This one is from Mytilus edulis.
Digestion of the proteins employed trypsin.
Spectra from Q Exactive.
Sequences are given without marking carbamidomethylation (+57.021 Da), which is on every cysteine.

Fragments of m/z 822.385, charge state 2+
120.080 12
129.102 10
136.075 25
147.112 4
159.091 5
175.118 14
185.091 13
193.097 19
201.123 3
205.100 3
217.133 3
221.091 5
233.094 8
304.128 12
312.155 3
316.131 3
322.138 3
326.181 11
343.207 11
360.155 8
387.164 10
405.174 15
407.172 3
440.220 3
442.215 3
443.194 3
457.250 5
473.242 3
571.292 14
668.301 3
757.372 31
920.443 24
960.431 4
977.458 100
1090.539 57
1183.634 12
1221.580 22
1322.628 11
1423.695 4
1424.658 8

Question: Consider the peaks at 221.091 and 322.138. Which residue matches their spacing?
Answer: Between the peaks lies a gap of 101.047, matching threonine (T), for which the residue mass is 101.048.

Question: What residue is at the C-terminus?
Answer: Arginine (R)

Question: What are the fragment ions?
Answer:
- 136.075: imm. Y
- 159.091: imm. W
- 175.118: y1
- 193.097: a2
- 205.100: internal TM-CO
- 221.091: b2
- 233.094: internal TM
- 304.128: b3-H2O
- 322.138: b3
- 326.181: y3-NH3
- 343.207: y3
- 405.174: b4-H2O
- 407.172: internal GYW
- 440.220: y4-NH3
- 457.250: y4
- 571.292: y5
- 757.372: y6
- 960.431: y8-NH3
- 977.458: y8
- 1090.539: y9
- 1221.580: y10
- 1322.628: y11

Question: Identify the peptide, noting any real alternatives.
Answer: GYTTMLGYWNNPAR (prob. 0.99)

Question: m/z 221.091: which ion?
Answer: Peak m/z 221.091 -> b2: the first 2 residues (GY), charge 1+.

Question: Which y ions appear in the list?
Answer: y1, y3, y4, y5, y6, y8, y9, y10 and y11.

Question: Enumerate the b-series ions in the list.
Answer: b2 and b3.

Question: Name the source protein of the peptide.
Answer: Medium-chain acyl-CoA ligase ACSF2, mitochondrial (MEDL_16277, A0A8S3R3R6), residues 1111 to 1124 (shared; other genes: 1).